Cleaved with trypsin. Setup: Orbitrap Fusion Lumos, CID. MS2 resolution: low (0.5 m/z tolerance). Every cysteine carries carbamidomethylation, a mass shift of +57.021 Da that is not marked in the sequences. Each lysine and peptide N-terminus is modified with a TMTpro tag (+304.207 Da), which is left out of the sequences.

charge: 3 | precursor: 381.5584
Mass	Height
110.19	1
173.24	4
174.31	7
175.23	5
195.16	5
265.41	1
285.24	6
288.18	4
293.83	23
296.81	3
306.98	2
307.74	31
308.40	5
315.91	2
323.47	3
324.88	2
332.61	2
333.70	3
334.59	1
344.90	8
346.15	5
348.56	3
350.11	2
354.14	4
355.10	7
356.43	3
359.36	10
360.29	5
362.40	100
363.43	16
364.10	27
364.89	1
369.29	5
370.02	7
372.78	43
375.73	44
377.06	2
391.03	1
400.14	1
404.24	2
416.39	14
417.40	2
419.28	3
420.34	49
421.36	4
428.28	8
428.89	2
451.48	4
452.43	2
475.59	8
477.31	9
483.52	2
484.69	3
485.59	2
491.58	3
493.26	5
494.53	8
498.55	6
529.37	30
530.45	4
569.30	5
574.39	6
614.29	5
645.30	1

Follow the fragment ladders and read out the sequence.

Precursor neutral mass is 1141.653 Da (m/z 381.5584, charge state 3+).

Series: y; read from: C-terminus; start: water plus a proton (19.018):
y2 288.18: +269.16 = a gap consistent with L/I + R
y3 416.39: +128.21 = Q
y4 529.37: +112.98 = L/I
Spacing between the final y ion and MH+: 613.29 = residues left unassigned

b ions in order from the N-terminus, measured from a proton (1.007):
b1 420.34: +419.33 = D with the terminal +304.21
b2 477.31: +56.97 = G
b3 614.29: +136.98 = H

Result: DGHLQ[gap 269.16], incomplete where a mass is shown. Read L as L or I.

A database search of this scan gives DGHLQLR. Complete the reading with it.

269.16: LR, 269.185 by calculation
Total: 1141.653 Da calculated, 1141.653 Da from the precursor.

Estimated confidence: confident
What each peak is: 288.18 y2, 416.39 y3, 529.37 y4, 362.40 y6++, 420.34 b1, 477.31 b2, 614.29 b3, 307.74 b3++, 364.10 b4++, 428.28 b5++, 375.73 precursor-H2O+++, 417.40 y3 isotope, 421.36 b1 isotope, 530.45 y4 isotope